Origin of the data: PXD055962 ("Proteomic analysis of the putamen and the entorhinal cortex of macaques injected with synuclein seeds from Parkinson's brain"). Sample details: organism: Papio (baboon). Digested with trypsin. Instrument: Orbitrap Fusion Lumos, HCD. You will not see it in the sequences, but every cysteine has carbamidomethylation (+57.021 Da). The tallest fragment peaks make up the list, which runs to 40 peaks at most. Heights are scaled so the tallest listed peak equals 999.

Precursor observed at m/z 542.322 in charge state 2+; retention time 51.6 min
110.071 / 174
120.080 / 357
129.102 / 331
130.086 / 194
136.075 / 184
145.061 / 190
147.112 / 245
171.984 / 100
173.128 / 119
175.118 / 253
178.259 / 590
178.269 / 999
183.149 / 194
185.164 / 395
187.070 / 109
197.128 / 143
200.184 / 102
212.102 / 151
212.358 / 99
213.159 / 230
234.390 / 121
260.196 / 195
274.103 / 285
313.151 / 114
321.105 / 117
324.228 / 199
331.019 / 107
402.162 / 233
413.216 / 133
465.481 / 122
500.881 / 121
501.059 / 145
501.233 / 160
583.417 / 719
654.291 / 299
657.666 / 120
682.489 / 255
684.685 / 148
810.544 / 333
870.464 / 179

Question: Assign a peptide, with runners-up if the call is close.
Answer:
1) SGEQVPLLLK [near certain, 99%]

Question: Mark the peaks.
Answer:
- 147.112: y1
- 260.196: y2
- 583.417: y5
- 682.489: y6
- 810.544: y7
- 145.061: b2
- 274.103: b3
- 402.162: b4
- 501.233: b5
- 129.102: y1-18
- 130.086: y1-17
- 324.228: int PLL

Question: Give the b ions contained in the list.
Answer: b2, b3, b4 and b5.

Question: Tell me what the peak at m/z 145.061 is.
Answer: The peak at m/z 145.061 comes from b2, that is, the first 2 residues (SG), charge 1+.

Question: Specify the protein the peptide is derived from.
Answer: Vacuolar protein sorting-associated protein 16 homolog (VPS16, A0A096NV88, Papio anubis), residues 545 to 554.